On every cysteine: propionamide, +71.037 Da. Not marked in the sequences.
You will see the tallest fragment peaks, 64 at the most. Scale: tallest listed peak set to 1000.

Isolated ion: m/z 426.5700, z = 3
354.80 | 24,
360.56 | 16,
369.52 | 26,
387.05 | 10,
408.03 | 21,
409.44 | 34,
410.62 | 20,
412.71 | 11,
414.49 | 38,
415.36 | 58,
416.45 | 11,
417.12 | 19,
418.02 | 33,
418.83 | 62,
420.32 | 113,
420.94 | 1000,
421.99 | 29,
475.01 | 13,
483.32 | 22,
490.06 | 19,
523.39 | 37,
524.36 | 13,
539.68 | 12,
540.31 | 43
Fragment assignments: y4 (523.39); y7^2 (418.83); y8^2 (483.32); precursor-H2O^3 (420.94); y4 13C (524.36)
Best candidate: QALEKGKNYAR (near certain, 99%)
PTMs: none
Calculated mass: 1276.6888 Da
Share of listed intensity explained: 67%
Backbone bonds with an ion: 3 of 10
Source protein: 2-oxoacid:ferredoxin oxidoreductase subunit gamma (CPZ25_019430, A0A4P9CCN2)
Residues: 170-180
Order taken from the database: Q1-L3, K5-K7, N8-R11

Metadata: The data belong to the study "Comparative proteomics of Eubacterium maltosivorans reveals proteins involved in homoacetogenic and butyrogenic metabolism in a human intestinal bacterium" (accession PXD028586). Sample species: Eubacterium maltosivorans. Sample conditions: material: cells; time: late exponential phase. The proteins underwent trypsin digestion. Spectra were acquired by CID fragmentation; the instrument was LTQ Orbitrap. Low-resolution MS/MS; allow 0.5 m/z on fragment masses.